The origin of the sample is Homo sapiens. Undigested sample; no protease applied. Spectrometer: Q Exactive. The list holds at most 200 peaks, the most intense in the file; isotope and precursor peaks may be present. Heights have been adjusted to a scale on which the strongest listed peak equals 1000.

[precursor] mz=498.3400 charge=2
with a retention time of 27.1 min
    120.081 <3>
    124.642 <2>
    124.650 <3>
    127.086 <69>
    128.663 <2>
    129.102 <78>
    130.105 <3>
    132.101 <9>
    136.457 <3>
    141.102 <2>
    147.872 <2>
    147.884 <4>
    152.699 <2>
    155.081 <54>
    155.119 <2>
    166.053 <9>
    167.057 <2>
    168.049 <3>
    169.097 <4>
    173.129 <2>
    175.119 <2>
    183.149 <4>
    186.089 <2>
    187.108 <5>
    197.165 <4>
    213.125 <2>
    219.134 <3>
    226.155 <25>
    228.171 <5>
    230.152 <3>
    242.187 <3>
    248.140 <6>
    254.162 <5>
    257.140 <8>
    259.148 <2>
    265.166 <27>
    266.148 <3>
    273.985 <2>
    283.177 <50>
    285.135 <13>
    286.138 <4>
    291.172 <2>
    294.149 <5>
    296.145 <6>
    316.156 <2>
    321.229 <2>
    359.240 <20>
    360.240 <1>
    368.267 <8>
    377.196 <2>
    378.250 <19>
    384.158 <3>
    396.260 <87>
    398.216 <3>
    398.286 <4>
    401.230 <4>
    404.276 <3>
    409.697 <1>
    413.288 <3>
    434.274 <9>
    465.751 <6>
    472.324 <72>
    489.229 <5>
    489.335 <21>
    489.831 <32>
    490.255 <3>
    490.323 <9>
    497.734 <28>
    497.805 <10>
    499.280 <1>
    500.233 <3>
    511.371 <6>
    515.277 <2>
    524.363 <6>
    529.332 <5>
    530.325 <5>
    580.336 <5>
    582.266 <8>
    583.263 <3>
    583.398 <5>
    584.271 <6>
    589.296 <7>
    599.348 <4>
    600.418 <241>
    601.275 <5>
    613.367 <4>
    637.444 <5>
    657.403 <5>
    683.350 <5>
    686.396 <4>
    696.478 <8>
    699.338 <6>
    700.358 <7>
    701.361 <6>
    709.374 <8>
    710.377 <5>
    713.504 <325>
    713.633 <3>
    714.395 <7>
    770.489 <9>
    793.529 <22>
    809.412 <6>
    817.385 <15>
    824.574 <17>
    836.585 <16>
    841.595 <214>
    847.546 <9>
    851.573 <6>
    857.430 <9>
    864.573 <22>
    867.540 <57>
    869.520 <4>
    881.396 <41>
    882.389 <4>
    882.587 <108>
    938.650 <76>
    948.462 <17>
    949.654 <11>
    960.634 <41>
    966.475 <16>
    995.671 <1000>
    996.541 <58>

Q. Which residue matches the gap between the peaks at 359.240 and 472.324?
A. The distance between the peaks is 113.084, which fits the residue mass of leucine or isoleucine (L/I), 113.084.

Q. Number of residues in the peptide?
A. Peptide length = 9 residues.

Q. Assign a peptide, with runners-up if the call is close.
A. GPKLKLRAL
Certainty: very high, 99%
Could also be: nothing close

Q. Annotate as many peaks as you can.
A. 127.086 = a2; 132.101 = y1; 155.081 = b2; 226.155 = internal PK; 242.187 = internal KL; 265.166 = b3-H2O; 266.148 = b3-NH3; 283.177 = b3; 359.240 = y3; 360.240 = y3 M+1; 368.267 = a4; 378.250 = b4-H2O; 396.260 = b4; 398.286 = internal KLR; 472.324 = y4; 489.335 = precursor-H2O^2+; 489.831 = precursor-NH3^2+; 511.371 = internal LKLR; 583.398 = y5-NH3; 600.418 = y5; 637.444 = b6; 696.478 = y6-NH3; 713.504 = y6; 824.574 = y7-NH3; 836.585 = a8; 841.595 = y7; 847.546 = b8-NH3; 864.573 = b8; 938.650 = y8; 995.671 = precursor

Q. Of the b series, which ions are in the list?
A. b2, b3, b4, b6 and b8.